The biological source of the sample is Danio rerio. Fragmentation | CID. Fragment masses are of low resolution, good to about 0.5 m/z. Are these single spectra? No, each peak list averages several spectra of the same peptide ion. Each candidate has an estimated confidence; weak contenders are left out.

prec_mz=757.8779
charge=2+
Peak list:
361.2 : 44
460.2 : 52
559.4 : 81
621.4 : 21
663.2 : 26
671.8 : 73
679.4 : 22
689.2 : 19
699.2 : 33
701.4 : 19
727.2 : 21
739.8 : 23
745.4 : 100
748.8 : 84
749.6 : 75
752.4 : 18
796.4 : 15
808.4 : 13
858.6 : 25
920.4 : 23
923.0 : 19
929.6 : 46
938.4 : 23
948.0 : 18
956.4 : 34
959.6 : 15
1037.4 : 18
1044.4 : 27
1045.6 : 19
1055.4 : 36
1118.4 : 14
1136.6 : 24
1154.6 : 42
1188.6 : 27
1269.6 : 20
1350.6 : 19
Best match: DGPGGSDALWVVDVK
Estimated confidence: 0.99
PTMs: none | Molecular formula: C67H103N17O23 | Calculated mass: 1513.7413 Da | Bond coverage: 10 of 14
Marked peaks:
- 361.2: y3
- 460.2: y4
- 559.4: y5
- 671.8: y13²⁺
- 745.4: y6
- 748.8: prec-H2O²⁺
- 752.4: b9-H2O
- 858.6: y7
- 929.6: y8
- 938.4: b10-H2O
- 956.4: b10
- 1037.4: b11-H2O
- 1044.4: y9
- 1045.6: y9 M+1
- 1055.4: b11
- 1136.6: b12-H2O
- 1154.6: b12
- 1188.6: y11
- 1269.6: b13
- 1350.6: b14-H2O